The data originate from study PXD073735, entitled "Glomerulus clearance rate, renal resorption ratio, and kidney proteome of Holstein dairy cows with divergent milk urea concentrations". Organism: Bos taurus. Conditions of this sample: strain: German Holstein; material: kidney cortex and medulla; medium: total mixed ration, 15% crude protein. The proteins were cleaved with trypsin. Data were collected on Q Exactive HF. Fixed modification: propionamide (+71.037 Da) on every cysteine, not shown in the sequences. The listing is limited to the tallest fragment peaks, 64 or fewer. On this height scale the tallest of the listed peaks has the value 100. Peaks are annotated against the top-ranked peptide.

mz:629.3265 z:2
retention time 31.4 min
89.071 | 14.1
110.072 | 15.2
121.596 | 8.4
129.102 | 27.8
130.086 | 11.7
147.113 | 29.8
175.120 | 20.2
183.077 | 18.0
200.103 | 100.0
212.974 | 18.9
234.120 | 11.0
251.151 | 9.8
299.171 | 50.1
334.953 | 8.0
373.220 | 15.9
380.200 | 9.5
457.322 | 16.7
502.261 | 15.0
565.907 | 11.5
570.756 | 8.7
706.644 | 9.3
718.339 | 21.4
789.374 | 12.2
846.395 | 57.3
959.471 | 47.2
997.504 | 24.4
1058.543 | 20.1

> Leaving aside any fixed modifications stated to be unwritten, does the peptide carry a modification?
None.

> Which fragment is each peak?
175.12 = y1 +R; 373.22 = y3 +PT; 502.26 = y4 +E; 718.34 = y6 +SE; 789.37 = y7 +A; 846.40 = y8 +G; 959.47 = y9 +L; 1058.54 = y10 +V; 200.10 = b2 +AQ; 299.17 = b3 +V; 183.08 = b2-NH3

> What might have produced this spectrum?
AQVLGASEEPTR - firm

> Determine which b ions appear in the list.
b2 and b3.